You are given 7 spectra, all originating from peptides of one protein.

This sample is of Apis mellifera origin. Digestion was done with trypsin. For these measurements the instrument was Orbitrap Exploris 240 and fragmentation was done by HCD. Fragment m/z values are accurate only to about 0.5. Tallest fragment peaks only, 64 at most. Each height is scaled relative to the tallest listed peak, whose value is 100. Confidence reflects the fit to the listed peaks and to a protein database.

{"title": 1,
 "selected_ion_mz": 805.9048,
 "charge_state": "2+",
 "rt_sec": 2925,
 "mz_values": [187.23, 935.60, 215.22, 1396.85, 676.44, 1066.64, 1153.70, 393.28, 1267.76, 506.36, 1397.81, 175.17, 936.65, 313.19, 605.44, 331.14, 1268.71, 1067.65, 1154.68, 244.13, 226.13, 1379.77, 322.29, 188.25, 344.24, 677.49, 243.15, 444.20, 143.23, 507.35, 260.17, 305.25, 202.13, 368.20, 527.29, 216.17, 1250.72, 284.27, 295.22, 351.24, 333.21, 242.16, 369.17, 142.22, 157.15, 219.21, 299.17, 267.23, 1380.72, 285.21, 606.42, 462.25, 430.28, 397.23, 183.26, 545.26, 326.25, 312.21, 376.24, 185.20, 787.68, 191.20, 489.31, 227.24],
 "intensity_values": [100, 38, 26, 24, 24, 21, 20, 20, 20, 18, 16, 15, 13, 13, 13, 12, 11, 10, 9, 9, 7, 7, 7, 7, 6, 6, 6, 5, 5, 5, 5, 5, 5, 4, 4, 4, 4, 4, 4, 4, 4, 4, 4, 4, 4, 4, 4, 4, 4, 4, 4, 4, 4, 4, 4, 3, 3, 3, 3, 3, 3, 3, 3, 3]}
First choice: TIENSMMQAVIAFR
Probability: 99%
Close rivals: none close
Assigned peaks: a2 = 187.23 | y8 = 935.60 | b2 = 215.22 | y12 = 1396.85 | b6 or y6 = 676.44 | y9 = 1066.64 | y10 = 1153.70 | y3 = 393.28 | y11 = 1267.76 | y4 = 506.36 | y12 isotope = 1397.81 | y1 = 175.17 | y8 isotope = 936.65 | y5 = 605.44 | y11 isotope = 1268.71 | y9 isotope = 1067.65 | y10 isotope = 1154.68 | y12-17 = 1379.77 | y2 = 322.29 | b3 = 344.24 | y4 isotope = 507.35 | y2-17 = 305.25 | b5-18 = 527.29 | y11-17 = 1250.72 | y1-18 = 157.15 | y12-17 isotope = 1380.72 | y5 isotope = 606.42 | a4 = 430.28 | b5 = 545.26 | b3-18 = 326.25 | y3-17 = 376.24 | y4-17 = 489.31

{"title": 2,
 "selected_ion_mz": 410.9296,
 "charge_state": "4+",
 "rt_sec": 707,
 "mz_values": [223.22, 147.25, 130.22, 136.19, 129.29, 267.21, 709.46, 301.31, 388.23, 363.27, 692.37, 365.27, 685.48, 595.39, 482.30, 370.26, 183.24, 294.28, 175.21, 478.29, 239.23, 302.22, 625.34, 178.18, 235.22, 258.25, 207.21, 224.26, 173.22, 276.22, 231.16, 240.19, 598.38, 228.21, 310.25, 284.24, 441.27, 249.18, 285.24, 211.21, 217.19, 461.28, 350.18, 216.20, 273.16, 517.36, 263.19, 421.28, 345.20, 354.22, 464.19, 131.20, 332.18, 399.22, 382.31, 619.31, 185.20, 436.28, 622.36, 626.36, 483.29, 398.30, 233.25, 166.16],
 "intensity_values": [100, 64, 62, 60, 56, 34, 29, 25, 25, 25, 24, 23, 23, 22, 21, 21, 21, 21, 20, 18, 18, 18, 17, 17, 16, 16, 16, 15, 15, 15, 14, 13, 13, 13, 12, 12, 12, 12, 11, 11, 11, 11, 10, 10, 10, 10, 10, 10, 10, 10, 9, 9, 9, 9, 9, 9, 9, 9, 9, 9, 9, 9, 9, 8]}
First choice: FSYHETNHFDSEK
Probability: 99%
Close rivals: none close
Assigned peaks: y1 = 147.25 | Y immonium = 136.19 | y3 = 363.27 | a3 = 370.26 | y4 = 478.29 | y5 = 625.34 | b2 = 235.22 | y2-18 = 258.25 | a2 = 207.21 | y2 = 276.22 | b2-18 = 217.19 | y4-17 = 461.28 | y3-18 = 345.20 | y10^2 = 622.36 | y5 isotope = 626.36 | b3 = 398.30

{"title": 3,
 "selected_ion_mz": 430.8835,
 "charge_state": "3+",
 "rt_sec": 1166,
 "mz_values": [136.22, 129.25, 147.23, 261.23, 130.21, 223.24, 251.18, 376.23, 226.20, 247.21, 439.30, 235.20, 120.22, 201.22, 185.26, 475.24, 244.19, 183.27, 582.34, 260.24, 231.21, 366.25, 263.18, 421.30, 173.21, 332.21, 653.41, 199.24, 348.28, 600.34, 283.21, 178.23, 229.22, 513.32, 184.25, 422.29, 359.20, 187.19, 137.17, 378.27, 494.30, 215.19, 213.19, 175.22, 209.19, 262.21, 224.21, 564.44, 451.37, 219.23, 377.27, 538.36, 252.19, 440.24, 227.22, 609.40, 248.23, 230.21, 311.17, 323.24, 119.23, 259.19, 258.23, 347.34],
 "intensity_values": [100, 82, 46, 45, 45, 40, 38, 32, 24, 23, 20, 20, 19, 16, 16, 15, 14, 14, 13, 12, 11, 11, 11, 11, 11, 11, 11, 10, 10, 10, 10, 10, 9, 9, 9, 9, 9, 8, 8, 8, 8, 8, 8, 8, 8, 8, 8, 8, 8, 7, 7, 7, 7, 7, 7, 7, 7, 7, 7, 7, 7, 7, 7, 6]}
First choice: KFYVDYVDNK
Probability: 99%
Close rivals: none close
Assigned peaks: Y immonium = 136.22 | y1-18 = 129.25 | y1 = 147.23 | y2 = 261.23 | y3 = 376.23 | b3 = 439.30 | F immonium = 120.22 | y4 = 475.24 | y2-17 = 244.19 | b3-18 = 421.30 | b5 = 653.41 | y3-17 = 359.20 | b4 = 538.36 | b3 isotope = 440.24 | b2-17 = 259.19 | b2-18 = 258.23

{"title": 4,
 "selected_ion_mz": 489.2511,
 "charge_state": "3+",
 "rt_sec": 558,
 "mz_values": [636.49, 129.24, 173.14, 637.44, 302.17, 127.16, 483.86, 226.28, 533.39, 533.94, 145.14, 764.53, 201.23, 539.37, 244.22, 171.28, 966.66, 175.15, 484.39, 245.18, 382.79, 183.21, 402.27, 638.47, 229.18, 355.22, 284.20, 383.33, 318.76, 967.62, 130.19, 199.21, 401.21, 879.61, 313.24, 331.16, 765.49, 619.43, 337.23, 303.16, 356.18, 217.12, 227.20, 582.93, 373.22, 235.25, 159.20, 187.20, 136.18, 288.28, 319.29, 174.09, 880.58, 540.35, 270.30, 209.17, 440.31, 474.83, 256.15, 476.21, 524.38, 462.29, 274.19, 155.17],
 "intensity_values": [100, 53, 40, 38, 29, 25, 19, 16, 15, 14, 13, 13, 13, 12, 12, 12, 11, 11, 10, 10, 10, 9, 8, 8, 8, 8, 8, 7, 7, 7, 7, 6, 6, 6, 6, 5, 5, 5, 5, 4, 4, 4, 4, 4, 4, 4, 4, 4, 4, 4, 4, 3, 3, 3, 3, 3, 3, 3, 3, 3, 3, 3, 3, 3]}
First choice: GDEVVSDKPHNIR
Probability: 99%
Close rivals: none close
Assigned peaks: y5 = 636.49 | b2 = 173.14 | y5 isotope = 637.44 | b3 = 302.17 | y8^2 = 483.86 | a2 = 145.14 | y6 = 764.53 | b4^2 = 201.23 | y4 = 539.37 | y8 = 966.66 | y1 = 175.15 | y6^2 = 382.79 | y3 = 402.27 | b3-18 = 284.20 | y5^2 = 318.76 | y8 isotope = 967.62 | b4 = 401.21 | y7 = 879.61 | y6 isotope = 765.49 | y5-17 = 619.43 | y10^2 = 582.93 | y2 = 288.28 | y7 isotope = 880.58 | y4 isotope = 540.35 | y7^2 = 440.31 | a3 = 274.19 | b2-18 = 155.17

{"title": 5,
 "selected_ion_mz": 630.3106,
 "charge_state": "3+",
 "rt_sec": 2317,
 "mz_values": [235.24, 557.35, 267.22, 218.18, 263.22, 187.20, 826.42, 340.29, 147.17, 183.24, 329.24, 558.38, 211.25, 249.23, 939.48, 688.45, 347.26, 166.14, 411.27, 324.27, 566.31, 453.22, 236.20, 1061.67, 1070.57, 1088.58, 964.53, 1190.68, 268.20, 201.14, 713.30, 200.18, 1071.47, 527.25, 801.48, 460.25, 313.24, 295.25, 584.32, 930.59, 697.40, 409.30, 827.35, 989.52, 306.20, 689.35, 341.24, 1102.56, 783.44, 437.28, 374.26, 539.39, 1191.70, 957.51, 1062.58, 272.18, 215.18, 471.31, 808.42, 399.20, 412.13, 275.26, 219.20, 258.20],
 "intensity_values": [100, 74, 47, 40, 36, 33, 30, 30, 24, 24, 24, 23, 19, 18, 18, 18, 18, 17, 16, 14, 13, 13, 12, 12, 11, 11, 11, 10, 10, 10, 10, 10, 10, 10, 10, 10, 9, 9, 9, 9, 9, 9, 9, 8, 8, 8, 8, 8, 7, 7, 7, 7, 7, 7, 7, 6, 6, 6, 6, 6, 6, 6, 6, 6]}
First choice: VYIGEHEMEIMPLEAK
Probability: 99%
Close rivals: none close
Assigned peaks: a2 = 235.24 | y5 = 557.35 | y2 = 218.18 | b2 = 263.22 | y1 = 147.17 | y3-18 = 329.24 | y5 isotope = 558.38 | y6 = 688.45 | y3 = 347.26 | y9 = 1061.67 | b9-18 = 1070.57 | b9 = 1088.58 | y10 = 1190.68 | y2-17 = 201.14 | y2-18 = 200.18 | y7 = 801.48 | y4 = 460.25 | y8 = 930.59 | y6 isotope = 689.35 | y7-18 = 783.44 | y5-18 = 539.39 | y10 isotope = 1191.70 | y9 isotope = 1062.58 | b8-18^2 = 471.31

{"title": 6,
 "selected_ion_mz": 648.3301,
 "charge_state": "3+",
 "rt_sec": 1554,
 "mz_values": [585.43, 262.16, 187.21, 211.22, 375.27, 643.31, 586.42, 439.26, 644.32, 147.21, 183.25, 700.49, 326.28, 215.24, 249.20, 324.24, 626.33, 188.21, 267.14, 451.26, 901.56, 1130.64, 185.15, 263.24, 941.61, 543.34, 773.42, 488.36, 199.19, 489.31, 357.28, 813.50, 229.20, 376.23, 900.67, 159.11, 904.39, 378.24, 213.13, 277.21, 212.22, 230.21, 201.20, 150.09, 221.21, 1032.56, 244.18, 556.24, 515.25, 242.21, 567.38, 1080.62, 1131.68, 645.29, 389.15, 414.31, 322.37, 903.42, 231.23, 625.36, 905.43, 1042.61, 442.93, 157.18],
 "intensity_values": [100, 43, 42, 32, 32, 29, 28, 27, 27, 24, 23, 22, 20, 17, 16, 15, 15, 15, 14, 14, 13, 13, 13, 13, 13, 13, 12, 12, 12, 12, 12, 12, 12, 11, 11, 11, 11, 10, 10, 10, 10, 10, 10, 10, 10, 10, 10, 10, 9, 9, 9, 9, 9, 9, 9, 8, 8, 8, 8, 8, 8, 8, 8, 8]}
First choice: KTFEHEETGAIDPLLDK
Probability: 99%
Close rivals: none close
Assigned peaks: y5 = 585.43 | y2 = 262.16 | y3 = 375.27 | b5 = 643.31 | y1 = 147.21 | y6 = 700.49 | b5-17 = 626.33 | b7^2 = 451.26 | b7 = 901.56 | b10 = 1130.64 | y9 = 941.61 | y4 = 488.36 | y3-18 = 357.28 | y7 = 813.50 | y3 isotope = 376.23 | y2-18 = 244.18 | y5-18 = 567.38 | b10 isotope = 1131.68 | b5^2 = 322.37 | b5-18 = 625.36 | y10 = 1042.61 | y8^2 = 442.93

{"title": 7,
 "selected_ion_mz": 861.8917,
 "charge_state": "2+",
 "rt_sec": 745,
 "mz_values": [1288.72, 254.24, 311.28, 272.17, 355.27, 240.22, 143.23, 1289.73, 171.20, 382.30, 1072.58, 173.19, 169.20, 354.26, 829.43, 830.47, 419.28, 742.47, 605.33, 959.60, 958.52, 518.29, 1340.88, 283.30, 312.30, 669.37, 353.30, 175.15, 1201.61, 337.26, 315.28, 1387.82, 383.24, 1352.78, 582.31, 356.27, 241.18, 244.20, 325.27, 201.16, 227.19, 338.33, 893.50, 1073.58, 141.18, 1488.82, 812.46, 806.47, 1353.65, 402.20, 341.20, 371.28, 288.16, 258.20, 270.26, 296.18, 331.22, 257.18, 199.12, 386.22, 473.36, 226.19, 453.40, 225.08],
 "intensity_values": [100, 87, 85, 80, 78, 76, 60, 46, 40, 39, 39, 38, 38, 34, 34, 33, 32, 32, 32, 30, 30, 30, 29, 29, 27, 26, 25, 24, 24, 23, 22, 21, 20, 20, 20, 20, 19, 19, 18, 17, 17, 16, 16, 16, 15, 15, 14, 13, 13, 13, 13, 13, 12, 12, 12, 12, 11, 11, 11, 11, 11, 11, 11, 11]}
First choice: GITVSENESHSYPM(+15.99)R
Probability: 99%
Close rivals: none close
Assigned peaks: b3-18 = 254.24 | b3 = 272.17 | a2 = 143.23 | b2 = 171.20 | y3 = 419.28 | y5 = 669.37 | b4-18 = 353.30 | y1 = 175.15 | y11 = 1352.78 | y4 = 582.31 | a3 = 244.20 | y7 = 893.50 | b8-18 = 812.46 | y6 = 806.47 | y11 isotope = 1353.65 | y3-17 = 402.20 | b4 = 371.28

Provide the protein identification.
Larval-specific very high density lipoprotein precursor (726182, A0A7M6UWP8).